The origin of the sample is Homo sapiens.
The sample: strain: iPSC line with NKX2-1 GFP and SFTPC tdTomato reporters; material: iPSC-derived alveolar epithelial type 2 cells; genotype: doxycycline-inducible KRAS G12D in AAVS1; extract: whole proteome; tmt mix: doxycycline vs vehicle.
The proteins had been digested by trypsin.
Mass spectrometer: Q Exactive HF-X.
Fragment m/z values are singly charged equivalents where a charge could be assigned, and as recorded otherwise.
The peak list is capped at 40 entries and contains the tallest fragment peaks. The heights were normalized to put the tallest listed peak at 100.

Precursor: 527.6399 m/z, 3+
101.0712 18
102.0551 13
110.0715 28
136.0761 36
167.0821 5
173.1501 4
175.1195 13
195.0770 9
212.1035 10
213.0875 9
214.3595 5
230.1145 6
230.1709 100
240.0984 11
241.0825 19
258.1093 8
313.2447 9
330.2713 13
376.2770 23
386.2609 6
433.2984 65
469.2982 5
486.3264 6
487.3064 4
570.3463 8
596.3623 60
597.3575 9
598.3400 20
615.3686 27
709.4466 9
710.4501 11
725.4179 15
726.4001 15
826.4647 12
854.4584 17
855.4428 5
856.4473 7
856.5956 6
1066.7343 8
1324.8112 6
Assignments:
230.1709 whole tag
433.2984 y2
596.3623 y3
136.0761 immonium Y
615.3686 b3
376.2770 y1
598.3400 b3-NH3
241.0825 b2-NH3
101.0712 a1
854.4584 b5-H2O
726.4001 b4-NH3
725.4179 b4-H2O
102.0551 immonium E
240.0984 b2-H2O
597.3575 b3-H2O
709.4466 y4
258.1093 b2
230.1145 a2
486.3264 int(K[+229.1629]Q)
855.4428 b5-NH3
469.2982 int(EK[+229.1629]-H2O)
487.3064 int(EK[+229.1629])
Peptide: QEK[+229.1629]QELYGK[+229.1629]
Match confidence: secure
Modified residues: a TMT 6/10/11-plex tag on K3 and a TMT 6/10/11-plex tag on K9 | Elemental formula: C65[13C]8H119N15[15N]2O21 | Monoisotopic mass: 1579.8976 Da | Error: +0.2 ppm | Protein match: Golgin subfamily B member 1 (GOLGB1, Q14789) | Position in protein: 1641-1649 | Protein's organism: Homo sapiens | Residues the ladder does not order: Q1-E2, Q4-E5